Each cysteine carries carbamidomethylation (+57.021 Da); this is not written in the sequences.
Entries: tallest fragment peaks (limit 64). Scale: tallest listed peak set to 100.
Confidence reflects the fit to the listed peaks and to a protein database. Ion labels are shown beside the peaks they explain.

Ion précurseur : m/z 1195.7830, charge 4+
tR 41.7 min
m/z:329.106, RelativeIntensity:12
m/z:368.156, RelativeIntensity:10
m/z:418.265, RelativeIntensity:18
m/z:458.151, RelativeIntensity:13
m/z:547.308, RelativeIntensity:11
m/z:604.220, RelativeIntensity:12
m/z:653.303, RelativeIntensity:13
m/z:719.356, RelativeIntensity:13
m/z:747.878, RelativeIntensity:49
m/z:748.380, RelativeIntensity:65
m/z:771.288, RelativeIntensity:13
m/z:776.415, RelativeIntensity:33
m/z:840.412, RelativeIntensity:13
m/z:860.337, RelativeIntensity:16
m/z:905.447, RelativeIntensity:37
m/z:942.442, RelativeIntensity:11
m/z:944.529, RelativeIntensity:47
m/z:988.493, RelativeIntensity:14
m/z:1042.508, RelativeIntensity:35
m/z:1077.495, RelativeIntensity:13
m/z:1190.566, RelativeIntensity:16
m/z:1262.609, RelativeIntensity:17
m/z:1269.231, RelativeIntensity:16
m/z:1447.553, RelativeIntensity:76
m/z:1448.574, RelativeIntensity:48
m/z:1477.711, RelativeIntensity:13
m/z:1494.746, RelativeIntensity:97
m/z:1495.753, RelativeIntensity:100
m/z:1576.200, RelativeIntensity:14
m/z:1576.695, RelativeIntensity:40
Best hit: unidentified

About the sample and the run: The sample was obtained from Mus musculus. The study asks how maternal exposure to aristolochic acid I disturbs P-body assembly and RNA metabolism in neonatal mouse oocytes during primordial follicle formation. DDX6 immunoprecipitation followed by mass spectrometry was used to identify RNA-processing proteins associated with this P-body core component. Sample conditions: extract: DDX6 immunoprecipitation. Protein cleavage by trypsin. How were the spectra acquired? On Q Exactive HF, using HCD.